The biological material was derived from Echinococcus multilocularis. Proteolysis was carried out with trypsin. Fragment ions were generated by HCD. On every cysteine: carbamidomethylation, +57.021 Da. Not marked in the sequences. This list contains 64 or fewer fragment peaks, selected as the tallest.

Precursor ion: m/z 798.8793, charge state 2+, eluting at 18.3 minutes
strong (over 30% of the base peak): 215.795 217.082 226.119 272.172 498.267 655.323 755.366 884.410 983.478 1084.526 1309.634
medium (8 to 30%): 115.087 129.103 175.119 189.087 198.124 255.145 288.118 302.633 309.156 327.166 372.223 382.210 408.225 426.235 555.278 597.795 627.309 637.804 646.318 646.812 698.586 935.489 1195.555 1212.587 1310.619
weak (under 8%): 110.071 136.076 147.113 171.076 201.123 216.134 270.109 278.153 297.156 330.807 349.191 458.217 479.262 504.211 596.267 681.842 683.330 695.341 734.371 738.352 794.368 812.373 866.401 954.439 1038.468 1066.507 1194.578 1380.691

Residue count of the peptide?
Residues: 14.

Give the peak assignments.
mz,ion
175.12,y1 +R
272.17,y2 +P
498.27,y4 +PE
627.31,y5 +E
755.37,y6 +Q
884.41,y7 +E
983.48,y8 +V
1084.53,y9 +T
1212.59,y10 +Q
1309.63,y11 +P
655.32,y11++
217.08,b2 +SE
288.12,b3 +A
255.15,y2-NH3
866.40,y7-H2O
1066.51,y9-H2O
1194.58,y10-H2O
1195.56,y10-NH3
597.80,y10-H2O++
646.32,y11-H2O++
646.81,y11-NH3++
681.84,y12-H2O++
270.11,b3-H2O
596.27,b6-H2O
695.34,b7-H2O
189.09,a2
198.12,PQ-CO internal
201.12,TV internal
226.12,PQ internal
297.16,APQ internal
309.16,PQT-H2O internal
327.17,PQT internal
426.24,PQTV internal
555.28,PQTVE internal

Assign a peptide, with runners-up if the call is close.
{"SEAPQTVEQEPEPR": "99%"}

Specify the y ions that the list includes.
y1, y2, y4, y5, y6, y7, y8, y9, y10 and y11.